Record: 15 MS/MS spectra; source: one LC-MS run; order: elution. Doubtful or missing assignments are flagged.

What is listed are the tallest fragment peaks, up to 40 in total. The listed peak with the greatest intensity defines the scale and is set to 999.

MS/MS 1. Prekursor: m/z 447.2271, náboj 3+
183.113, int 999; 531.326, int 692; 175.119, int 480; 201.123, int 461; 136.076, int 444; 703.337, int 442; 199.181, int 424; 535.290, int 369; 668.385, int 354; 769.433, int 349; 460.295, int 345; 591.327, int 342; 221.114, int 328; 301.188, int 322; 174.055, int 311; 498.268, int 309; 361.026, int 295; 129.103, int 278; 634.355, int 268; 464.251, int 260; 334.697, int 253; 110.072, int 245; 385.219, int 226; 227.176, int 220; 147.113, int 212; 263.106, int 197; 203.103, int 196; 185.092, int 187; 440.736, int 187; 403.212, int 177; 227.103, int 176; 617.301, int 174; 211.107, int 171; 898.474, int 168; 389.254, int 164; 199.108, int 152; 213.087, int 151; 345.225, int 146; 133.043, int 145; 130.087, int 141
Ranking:
1) EVDPETHAAITR selected as M+1 | almost certain
Modifications: none
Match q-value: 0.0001
Identified fragments:
ion	m/z
y5	531.326
y1	175.119
a2	201.123
y6	668.385
y7	769.433
y9++	498.268
y6++	334.697
immonium H	110.072
y7++	385.219
y8-H2O++	440.736
b2-H2O	211.107
y8	898.474
y3	389.254

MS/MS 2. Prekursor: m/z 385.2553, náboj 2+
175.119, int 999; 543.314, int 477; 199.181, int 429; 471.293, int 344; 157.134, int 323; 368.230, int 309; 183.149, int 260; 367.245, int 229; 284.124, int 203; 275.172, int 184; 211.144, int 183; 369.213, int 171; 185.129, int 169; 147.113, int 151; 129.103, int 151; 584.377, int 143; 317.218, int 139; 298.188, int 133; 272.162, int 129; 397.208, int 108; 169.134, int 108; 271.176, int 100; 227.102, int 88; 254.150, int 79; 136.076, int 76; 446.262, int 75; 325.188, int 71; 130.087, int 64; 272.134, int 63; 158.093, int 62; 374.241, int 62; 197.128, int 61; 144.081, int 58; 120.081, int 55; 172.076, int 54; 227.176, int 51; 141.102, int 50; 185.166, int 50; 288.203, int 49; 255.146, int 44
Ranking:
1) ALLPVGAK selected as M+1 | almost certain
Modifications: none
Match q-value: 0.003
Identified fragments:
ion	m/z
y5	471.293
a2	157.134
y3	275.172
b2	185.129
y1	147.113
y1-H2O	129.103
y6	584.377
PVG internal	254.150
PVGA internal	325.188
y1-NH3	130.087
y4	374.241

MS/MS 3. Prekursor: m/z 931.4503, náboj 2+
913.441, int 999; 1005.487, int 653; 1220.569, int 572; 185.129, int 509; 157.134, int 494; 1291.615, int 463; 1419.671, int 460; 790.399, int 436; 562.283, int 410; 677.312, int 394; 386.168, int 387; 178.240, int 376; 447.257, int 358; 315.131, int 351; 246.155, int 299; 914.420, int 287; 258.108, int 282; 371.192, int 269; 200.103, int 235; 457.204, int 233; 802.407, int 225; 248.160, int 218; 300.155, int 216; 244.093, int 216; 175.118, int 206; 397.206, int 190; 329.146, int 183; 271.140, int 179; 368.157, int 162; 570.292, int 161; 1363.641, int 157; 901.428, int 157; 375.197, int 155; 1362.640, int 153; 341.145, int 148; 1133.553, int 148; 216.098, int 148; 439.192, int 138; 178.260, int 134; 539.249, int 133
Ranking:
1) ALADAGAASQSQLDDAQTK selected as M+1 | almost certain
Modifications: none
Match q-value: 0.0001
Identified fragments:
ion	m/z
y9	1005.487
y11	1220.569
b2	185.129
a2	157.134
y12	1291.615
y14	1419.671
y7	790.399
y5	562.283
y6	677.312
y4	447.257
DAQ internal	315.131
ADA internal	258.108
b4	371.192
AQ internal	200.103
y2	248.160
LAD internal	300.155
DAG internal	244.093
AGAA internal	271.140
b7	570.292
y13 M+1	1363.641
y8-NH3	901.428
y13	1362.640
y10	1133.553
SQ internal	216.098

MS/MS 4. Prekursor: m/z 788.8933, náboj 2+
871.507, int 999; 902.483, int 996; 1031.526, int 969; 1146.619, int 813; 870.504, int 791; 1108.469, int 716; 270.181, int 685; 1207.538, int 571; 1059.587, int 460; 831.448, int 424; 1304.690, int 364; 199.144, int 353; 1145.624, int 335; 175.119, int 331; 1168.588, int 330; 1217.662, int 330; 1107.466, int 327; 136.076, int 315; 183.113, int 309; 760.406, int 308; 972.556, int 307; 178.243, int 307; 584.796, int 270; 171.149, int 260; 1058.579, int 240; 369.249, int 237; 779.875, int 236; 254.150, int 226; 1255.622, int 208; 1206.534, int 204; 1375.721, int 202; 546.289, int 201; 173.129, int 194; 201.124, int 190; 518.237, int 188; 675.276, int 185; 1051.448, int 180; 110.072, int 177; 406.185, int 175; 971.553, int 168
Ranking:
1) VVAVVGGGNVAMDC(cam)AR selected as M+2 | highly likely
Modifications: carbamidomethylation on C14
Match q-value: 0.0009
Identified fragments:
ion	m/z
y11 M+1	1108.469
b3	270.181
y12 M+1	1207.538
b2	199.144
y1	175.119
y11	1107.466
a2	171.149
b4	369.249
y12	1206.534
y3	406.185

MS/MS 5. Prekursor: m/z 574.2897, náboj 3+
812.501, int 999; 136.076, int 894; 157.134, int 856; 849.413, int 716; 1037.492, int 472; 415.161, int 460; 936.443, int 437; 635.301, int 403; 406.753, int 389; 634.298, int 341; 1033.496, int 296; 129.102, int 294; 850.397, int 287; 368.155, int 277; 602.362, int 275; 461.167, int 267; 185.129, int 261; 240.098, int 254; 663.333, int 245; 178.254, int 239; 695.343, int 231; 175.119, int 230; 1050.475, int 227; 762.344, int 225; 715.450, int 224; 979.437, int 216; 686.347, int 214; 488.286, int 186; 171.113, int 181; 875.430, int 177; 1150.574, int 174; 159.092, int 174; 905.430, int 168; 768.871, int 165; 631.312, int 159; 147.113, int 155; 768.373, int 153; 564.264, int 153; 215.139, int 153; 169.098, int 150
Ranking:
1) ALEQQLTSWDDASKK selected as M+1 | almost certain
Modifications: none
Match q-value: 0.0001
Identified fragments:
ion	m/z
a2	157.134
y7	849.413
y9	1037.492
y8	936.443
y1-H2O	129.102
b2	185.129
y6	663.333
y12-NH3++	695.343
y10	1150.574
immonium W	159.092
y13++ M+1	768.871
y11-NH3++	631.312
y1	147.113
y13++	768.373

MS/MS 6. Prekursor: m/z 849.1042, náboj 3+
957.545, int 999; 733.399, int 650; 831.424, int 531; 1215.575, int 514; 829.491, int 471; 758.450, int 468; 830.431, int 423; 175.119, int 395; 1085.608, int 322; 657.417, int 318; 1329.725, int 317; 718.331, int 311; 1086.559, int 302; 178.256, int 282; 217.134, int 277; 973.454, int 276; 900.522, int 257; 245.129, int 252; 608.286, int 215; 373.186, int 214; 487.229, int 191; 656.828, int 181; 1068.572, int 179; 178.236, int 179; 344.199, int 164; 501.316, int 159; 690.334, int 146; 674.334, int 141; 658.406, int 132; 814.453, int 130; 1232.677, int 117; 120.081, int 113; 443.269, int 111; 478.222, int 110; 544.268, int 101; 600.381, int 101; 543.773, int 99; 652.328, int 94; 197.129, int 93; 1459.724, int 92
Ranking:
1) IESHNHPSAIEPFQGAATGVGGIVR selected as M+1 | almost certain
Modifications: none
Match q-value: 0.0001
Identified fragments:
ion	m/z
y11	957.545
b11	1215.575
y9	829.491
y8	758.450
y1	175.119
y12	1085.608
y14	1329.725
b6	718.331
PF-CO internal	217.134
b9	973.454
y10	900.522
PF internal	245.129
b11++	608.286
PFQ internal	373.186
b9++	487.229
b12++	656.828
y12-NH3	1068.572
y5	501.316
a6	690.334
y13	1232.677
immonium F	120.081
b9-H2O++	478.222
y6	600.381
b10++	543.773
b13	1459.724

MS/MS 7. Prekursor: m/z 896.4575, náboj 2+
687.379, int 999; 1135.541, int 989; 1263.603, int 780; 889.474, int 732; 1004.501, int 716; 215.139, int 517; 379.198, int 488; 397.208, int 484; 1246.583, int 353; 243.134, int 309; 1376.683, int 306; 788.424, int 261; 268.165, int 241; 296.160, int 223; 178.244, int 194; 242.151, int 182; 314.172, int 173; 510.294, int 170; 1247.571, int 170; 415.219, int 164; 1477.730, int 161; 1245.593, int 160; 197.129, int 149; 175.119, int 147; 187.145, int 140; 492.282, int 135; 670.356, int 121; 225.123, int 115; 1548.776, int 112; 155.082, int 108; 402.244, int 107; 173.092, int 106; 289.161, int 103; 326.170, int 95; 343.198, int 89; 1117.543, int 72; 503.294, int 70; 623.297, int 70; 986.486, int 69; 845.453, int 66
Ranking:
1) EIATLQMDTTPSTINR selected as M+1 | almost certain
Modifications: none
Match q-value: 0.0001
Identified fragments:
ion	m/z
y6	687.379
y10	1135.541
y11	1263.603
y8	889.474
y9	1004.501
a2	215.139
b4-H2O	397.208
y11-NH3	1246.583
b2	243.134
y12	1376.683
y7	788.424
b3-H2O	296.160
LQ internal	242.151
b3	314.172
b5-H2O	510.294
b4	415.219
y13	1477.730
y11-H2O	1245.593
y1	175.119
y6-NH3	670.356
b2-H2O	225.123
y14	1548.776
AT-H2O internal	155.082
y3	402.244
AT internal	173.092
y2	289.161
TLQ internal	343.198
y4	503.294
y11-H2O++	623.297
y9-H2O	986.486

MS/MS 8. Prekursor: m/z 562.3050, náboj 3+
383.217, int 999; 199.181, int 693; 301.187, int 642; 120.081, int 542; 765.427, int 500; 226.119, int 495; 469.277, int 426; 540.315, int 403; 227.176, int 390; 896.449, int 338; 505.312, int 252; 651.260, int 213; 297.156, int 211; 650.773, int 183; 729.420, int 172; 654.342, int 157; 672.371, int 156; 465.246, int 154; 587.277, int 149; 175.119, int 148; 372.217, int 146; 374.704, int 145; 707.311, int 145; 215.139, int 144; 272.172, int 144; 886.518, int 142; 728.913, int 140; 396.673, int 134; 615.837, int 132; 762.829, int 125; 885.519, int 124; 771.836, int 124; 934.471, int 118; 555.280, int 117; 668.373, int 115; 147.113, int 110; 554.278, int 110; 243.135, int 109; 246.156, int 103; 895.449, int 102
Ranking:
1) IEPQVALPHLPEN(deam)AR | about even
Identified fragments:
ion	m/z
y5	587.277
y1	175.119
a2	215.139
y8	934.471
b2	243.135
y2	246.156

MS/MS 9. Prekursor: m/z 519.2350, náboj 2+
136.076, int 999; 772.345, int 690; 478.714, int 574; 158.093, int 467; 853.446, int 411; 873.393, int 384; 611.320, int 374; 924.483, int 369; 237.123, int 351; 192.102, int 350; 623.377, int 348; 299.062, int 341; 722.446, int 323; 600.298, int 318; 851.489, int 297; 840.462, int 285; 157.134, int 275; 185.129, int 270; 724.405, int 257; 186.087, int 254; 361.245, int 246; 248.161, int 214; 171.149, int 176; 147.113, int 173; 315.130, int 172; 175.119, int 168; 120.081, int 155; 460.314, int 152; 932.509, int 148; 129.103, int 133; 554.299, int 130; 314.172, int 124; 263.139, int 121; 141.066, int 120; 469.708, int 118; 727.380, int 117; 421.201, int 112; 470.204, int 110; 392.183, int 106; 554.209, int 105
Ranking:
1) YTGDFMFR selected as M+1 | almost certain
Modifications: none
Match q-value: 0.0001
Identified fragments:
ion	m/z
immonium Y	136.076
y6	772.345
y1-NH3	158.093
y7	873.393
a2	237.123
y4	600.298
y1	175.119
immonium F	120.081

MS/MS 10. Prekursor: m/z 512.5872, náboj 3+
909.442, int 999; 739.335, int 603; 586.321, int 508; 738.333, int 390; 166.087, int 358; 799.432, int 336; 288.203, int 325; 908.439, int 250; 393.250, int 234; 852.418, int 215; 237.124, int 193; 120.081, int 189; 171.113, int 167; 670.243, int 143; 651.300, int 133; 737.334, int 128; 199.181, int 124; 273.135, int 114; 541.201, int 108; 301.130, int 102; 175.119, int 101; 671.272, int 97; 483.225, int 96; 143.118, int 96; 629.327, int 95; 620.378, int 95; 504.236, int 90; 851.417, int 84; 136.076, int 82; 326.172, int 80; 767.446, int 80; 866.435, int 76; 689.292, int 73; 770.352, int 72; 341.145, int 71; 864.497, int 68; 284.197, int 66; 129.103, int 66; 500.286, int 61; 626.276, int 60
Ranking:
1) HSSDNEPFAALAFK selected as M+2 | more likely than not
Identified fragments:
ion	m/z
immonium F	120.081
b6	670.243
b5	541.201
y6	620.378
y7	767.446
y8	864.497
y1-H2O	129.103

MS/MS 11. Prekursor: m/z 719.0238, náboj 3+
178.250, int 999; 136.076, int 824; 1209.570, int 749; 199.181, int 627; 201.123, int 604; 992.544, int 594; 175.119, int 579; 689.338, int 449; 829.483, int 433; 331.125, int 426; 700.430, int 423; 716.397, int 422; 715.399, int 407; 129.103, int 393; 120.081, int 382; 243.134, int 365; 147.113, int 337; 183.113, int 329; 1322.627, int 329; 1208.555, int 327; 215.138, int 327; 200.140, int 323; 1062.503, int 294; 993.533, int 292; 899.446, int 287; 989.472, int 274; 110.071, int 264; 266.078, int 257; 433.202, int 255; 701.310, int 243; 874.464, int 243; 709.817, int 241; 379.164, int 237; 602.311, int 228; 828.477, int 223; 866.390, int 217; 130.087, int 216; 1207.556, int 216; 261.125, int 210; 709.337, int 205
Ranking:
1) QVFQQHDLPDDMPELTIK selected as M+1 | about even
Identified fragments:
ion	m/z
y6	700.430
y1-H2O	129.103
immonium F	120.081
y1	147.113
b10	1208.555
a2	200.140
immonium H	110.071
b7-H2O++	433.202
b7-NH3	866.390
y1-NH3	130.087

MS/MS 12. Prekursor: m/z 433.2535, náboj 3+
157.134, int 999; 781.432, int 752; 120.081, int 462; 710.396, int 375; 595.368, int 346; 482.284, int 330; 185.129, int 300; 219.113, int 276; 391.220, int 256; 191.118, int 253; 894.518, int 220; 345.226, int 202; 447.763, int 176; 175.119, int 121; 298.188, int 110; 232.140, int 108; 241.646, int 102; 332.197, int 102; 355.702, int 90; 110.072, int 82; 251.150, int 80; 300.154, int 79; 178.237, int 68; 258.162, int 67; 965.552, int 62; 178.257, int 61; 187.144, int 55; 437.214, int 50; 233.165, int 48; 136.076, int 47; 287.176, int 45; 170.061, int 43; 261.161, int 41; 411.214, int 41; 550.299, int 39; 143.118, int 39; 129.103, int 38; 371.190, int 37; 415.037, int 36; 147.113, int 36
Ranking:
1) ALFAIADLHLGR selected as M+1 | almost certain
Modifications: none
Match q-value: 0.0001
Identified fragments:
ion	m/z
a2	157.134
y7	781.432
immonium F	120.081
y6	710.396
y5	595.368
y4	482.284
b2	185.129
FA internal	219.113
y7++	391.220
FA-CO internal	191.118
y8	894.518
y3	345.226
y8++	447.763
y1	175.119
y5++	298.188
y2	232.140
y4++	241.646
b3	332.197
y6++	355.702
immonium H	110.072
LH internal	251.150
IAD internal	300.154
y9	965.552
ADLH internal	437.214
LF-CO internal	233.165
LF internal	261.161
AIAD internal	371.190

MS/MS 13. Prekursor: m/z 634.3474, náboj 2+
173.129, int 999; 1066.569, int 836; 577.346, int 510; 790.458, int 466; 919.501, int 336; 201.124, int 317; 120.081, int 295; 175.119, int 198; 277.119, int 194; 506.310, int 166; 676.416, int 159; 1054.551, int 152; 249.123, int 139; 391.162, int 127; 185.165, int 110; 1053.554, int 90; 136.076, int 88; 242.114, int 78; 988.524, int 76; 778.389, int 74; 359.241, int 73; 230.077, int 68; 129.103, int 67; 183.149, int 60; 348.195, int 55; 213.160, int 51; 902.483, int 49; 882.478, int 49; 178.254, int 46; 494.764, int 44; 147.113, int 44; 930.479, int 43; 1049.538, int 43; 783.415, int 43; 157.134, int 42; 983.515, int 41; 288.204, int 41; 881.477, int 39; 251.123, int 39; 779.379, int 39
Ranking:
1) TVFENVAFALR selected as M+1 | almost certain
Modifications: none
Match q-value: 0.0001
Identified fragments:
ion	m/z
a2	173.129
y9	1066.569
y5	577.346
y7	790.458
y8	919.501
b2	201.124
immonium F	120.081
y1	175.119
FE internal	277.119
y4	506.310
y6	676.416
FE-CO internal	249.123
FEN internal	391.162
y3	359.241
b3	348.195
y8-NH3	902.483
y9-NH3	1049.538
y2	288.204

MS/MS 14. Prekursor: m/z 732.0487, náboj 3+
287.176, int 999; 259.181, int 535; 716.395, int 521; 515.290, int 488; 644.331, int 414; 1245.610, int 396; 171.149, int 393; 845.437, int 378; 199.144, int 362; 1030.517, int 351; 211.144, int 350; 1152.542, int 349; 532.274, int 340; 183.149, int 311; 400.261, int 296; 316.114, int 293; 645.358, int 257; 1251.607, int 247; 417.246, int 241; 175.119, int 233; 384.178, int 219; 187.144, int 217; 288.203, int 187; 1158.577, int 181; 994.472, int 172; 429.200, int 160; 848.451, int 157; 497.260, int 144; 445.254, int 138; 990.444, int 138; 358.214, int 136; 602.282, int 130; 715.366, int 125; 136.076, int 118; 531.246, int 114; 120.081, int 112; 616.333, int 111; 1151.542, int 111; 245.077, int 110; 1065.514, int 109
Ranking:
1) VVVSTYQAVSGAGQEAIDELR selected as M+2 | almost certain
Modifications: none
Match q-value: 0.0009
Identified fragments:
ion	m/z
y6	716.395
y12	1245.610
a2	171.149
y7	845.437
b2	199.144
y9	1030.517
y4	532.274
y5	645.358
y3	417.246
y1	175.119
y2	288.203
y11	1158.577
EAID internal	429.200
b8	848.451
immonium Y	136.076

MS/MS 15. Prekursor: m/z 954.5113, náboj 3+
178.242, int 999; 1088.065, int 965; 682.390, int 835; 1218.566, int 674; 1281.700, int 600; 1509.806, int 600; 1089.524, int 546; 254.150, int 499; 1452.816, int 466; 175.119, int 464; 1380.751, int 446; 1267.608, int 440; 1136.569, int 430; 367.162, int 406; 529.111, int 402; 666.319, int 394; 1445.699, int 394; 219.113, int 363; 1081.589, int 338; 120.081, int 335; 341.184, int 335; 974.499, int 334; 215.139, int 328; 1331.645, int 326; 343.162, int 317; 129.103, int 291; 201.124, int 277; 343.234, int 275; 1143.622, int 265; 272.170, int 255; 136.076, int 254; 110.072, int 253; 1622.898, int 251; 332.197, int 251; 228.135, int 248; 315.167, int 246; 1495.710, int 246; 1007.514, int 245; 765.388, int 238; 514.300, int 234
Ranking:
1) ITGVTVNPGPDWIEVTVQGTRPFTFK selected as M+2 | highly likely
Modifications: none
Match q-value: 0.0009
Identified fragments:
ion	m/z
y19++	1088.065
y11	1281.700
y13	1509.806
b3-H2O	254.150
y12	1380.751
y20-NH3++	1136.569
PGPD internal	367.162
y9	1081.589
immonium F	120.081
b2	215.139
y1-H2O	129.103
y14	1622.898
TVN internal	315.167

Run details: The analysed material came from Moorella thermoacetica ATCC 39073. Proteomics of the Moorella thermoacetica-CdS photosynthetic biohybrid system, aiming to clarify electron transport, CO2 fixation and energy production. Sample details: strain: ATCC 39073. The protease used was trypsin. Tandem mass spectra were obtained on Orbitrap Fusion Lumos by means of HCD fragmentation.